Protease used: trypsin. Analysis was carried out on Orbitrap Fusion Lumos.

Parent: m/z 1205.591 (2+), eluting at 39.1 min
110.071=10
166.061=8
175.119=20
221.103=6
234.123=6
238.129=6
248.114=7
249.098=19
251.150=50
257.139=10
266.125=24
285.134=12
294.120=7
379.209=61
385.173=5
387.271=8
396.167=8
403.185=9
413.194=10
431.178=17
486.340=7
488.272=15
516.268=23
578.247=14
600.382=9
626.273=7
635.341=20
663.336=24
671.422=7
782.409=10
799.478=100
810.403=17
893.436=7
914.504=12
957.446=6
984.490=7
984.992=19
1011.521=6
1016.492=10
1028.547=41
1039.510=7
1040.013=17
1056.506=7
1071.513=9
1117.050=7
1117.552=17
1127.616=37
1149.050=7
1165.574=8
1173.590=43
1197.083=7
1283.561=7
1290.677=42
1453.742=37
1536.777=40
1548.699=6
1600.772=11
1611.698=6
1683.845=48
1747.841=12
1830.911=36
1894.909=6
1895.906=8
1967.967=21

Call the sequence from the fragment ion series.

The 2+ precursor at m/z 1205.591 corresponds to a neutral mass of 2409.167 Da.

The y series is read from the C-terminus and starts from water plus a proton (19.018):
y1 175.119: +156.101 = R
y3 387.271: +212.152 = maybe L/I + V; order not shown
y4 486.340: +99.069 = V
y5 600.382: +114.042 = N
y6 671.422: +71.040 = A
y? 799.478: +128.056 = maybe Q, or A + G; order not shown
y? 914.504: +115.026 = D
y? 1028.547: +114.043 = N
y? 1127.616: +99.069 = V
y? 1290.677: +163.061 = Y
y? 1453.742: +163.065 = Y
y? 1600.772: +147.030 = M(+15.99)
y? 1747.841: +147.069 = F
y? 1894.909: +147.068 = F
From the end of the y ladder to the whole peptide (MH+): 515.27 = an unread stretch

b ions in order from the N-terminus, measured from a proton (1.007):
b2 251.150: +250.143 = maybe H + L/I; order not shown
b3 379.209: +128.059 = Q
b4 516.268: +137.059 = H
b5 663.336: +147.068 = F
b6 810.403: +147.067 = F
b7 957.446: +147.043 = M(+15.99)
b9 1283.561: +326.115 = possibly Y + Y
b? 1611.698: +328.137 = an unread stretch

Combined: {250.143}QHFFM[Oxidation]YYVND{128.056}ANV{212.152}R. These steps give only the mass of each gap.

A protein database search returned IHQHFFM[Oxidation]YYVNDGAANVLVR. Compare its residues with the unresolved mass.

250.143: IH, 250.143 by calculation
128.056: GA, 128.059 by calculation
212.152: LV, 212.152 by calculation
Whole peptide: calculated 2409.169 Da, measured 2409.167.

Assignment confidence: very high, 99%
Labelled peaks: 110.071 is imm H; 175.119 is y1; 238.129 is int HQ-CO; 251.150 is b2; 257.139 is int HF-CO; 266.125 is int HQ; 285.134 is int HF; 379.209 is b3; 387.271 is y3; 403.185 is int HQH; 413.194 is int QHF; 486.340 is y4; 488.272 is a4; 516.268 is b4; 600.382 is y5; 635.341 is a5; 663.336 is b5; 671.422 is y6; 782.409 is a6; 799.478 is y8; 810.403 is b6; 893.436 is b7-CH4SO; 914.504 is y9; 957.446 is b7; 984.490 is y17-CH4SO 2+; 1011.521 is y10-NH3; 1016.492 is y17 2+; 1028.547 is y10; 1056.506 is b8-CH4SO; 1071.513 is y18-H2O 2+; 1117.050 is y19-CH4SO 2+; 1117.552 is y19-CH4SO 2+ M+1; 1127.616 is y11; 1149.050 is y19 2+; 1173.590 is p-CH4SO 2+; 1197.083 is p-NH3 2+; 1283.561 is b9; 1290.677 is y12; 1453.742 is y13; 1536.777 is y14-CH4SO; 1600.772 is y14; 1611.698 is b12; 1683.845 is y15-CH4SO; 1747.841 is y15; 1830.911 is y16-CH4SO; 1894.909 is y16; 1895.906 is y16 M+1; 1967.967 is y17-CH4SO